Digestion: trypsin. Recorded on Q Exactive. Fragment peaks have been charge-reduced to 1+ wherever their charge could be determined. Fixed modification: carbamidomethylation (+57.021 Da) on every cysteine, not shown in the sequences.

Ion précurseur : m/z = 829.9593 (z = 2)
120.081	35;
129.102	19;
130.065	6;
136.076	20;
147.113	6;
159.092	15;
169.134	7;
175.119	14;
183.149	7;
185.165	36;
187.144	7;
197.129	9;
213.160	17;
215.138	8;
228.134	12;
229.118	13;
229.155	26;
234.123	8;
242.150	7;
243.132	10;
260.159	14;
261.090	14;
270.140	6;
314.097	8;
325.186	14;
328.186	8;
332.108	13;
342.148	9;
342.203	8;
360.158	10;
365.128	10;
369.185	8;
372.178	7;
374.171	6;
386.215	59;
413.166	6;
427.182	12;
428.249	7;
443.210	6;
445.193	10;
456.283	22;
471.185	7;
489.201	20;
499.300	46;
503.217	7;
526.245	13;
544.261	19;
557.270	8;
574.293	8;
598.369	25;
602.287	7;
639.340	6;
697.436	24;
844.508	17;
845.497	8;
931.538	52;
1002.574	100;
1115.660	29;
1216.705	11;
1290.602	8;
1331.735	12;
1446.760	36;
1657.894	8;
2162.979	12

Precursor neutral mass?
M = (m/z − 1.00728) × 2 = 1657.904 Da.

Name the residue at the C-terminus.
R = arginine.

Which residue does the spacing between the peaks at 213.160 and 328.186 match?
The interval measures 115.026 and matches aspartate (D), residue mass 115.027.

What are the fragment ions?
- y1, 175.119
- y3, 386.215
- y4, 499.300
- y5, 598.369
- y6, 697.436
- y7, 844.508
- y8, 931.538
- y9, 1002.574
- y10, 1115.660
- y11, 1216.705
- y12, 1331.735
- y13, 1446.760
- b2, 213.160
- b3, 328.186
- b4, 443.210
- b5, 544.261
- y3-17, 369.185
- b6-18, 639.340
- a2, 185.165
- internal TI-28, 187.144
- internal TI-18, 197.129
- internal TI, 215.138
- internal DDT-18, 314.097
- internal LPN, 325.186
- internal DDT, 332.108
- internal DDTI, 445.193
- Imm-F, 120.081

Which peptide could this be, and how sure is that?
1. IVDDTIASFVVLPNR [0.99]

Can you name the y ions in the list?
y1, y3, y4, y5, y6, y7, y8, y9, y10, y11, y12 and y13.